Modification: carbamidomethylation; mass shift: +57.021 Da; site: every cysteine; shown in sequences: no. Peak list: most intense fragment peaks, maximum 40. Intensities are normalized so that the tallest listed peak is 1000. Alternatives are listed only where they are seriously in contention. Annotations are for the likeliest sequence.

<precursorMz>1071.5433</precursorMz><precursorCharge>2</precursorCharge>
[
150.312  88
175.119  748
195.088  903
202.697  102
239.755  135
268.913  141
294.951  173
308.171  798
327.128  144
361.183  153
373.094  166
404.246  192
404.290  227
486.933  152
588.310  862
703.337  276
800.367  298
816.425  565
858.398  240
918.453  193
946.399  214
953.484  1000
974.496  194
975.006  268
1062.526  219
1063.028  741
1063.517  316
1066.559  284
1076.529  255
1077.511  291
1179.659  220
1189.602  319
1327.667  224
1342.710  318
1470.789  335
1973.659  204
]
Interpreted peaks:
175.12  y1
361.18  y3
588.31  y5
703.34  y6
816.43  y7
953.48  y8
1066.56  y9
1179.66  y10
1342.71  y11
974.50  y16^2+
195.09  b2
308.17  b3
800.37  b7
1189.60  b10
946.40  b8-NH3
918.45  b16-NH3^2+
1062.53  parent-H2O^2+
1063.03  parent-NH3^2+
975.01  y16^2+ 13C
Top candidate: GHLSNYQYLLHLN(deam)NLADR
Assignment confidence: 0.98
Runners-up: none found
Monoisotopic mass: 2141.0654 Da
Precursor mass error: +3.1 ppm
Share of listed intensity explained: 72%
Protein's organism: Homo sapiens
Neutral mass: 2141.072 Da
Order not fixed by the main ion series: G1-H2, S4-Q7, N14-L15, A16-D17

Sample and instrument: The sample was sourced from Homo sapiens. Digested with trypsin. For these spectra the fragmentation method was HCD.